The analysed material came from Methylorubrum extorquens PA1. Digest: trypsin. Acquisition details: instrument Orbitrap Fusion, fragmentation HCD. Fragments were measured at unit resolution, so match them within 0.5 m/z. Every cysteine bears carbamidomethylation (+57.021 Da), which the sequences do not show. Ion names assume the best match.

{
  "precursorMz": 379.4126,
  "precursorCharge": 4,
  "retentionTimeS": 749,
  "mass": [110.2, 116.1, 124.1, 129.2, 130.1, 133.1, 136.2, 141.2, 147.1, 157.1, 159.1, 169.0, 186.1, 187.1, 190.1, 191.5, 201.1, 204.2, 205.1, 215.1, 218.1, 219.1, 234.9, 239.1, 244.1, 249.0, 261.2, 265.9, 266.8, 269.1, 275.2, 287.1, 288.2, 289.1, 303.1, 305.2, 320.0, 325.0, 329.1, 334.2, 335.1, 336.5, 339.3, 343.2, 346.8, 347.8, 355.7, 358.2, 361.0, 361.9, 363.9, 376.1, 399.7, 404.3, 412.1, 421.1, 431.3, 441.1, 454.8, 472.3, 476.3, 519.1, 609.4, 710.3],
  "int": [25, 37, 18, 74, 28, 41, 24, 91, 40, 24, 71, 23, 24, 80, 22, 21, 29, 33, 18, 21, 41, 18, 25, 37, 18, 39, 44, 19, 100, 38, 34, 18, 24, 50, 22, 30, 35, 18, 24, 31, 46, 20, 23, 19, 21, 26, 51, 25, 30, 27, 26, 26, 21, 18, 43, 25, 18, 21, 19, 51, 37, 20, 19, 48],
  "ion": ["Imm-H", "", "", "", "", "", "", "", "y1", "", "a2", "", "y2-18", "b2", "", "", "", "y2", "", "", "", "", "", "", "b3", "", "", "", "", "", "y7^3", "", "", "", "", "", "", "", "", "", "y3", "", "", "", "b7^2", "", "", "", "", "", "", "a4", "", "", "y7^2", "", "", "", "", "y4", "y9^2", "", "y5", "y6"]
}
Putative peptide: GEGCCGALTHHMGK, probability 0.99
Molecular formula: C59H95N21O20S3
Explained intensity: 29%
Cleavages seen: 10 of 13
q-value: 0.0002
Order not fixed by the main ion series: G1-E2, G6-A7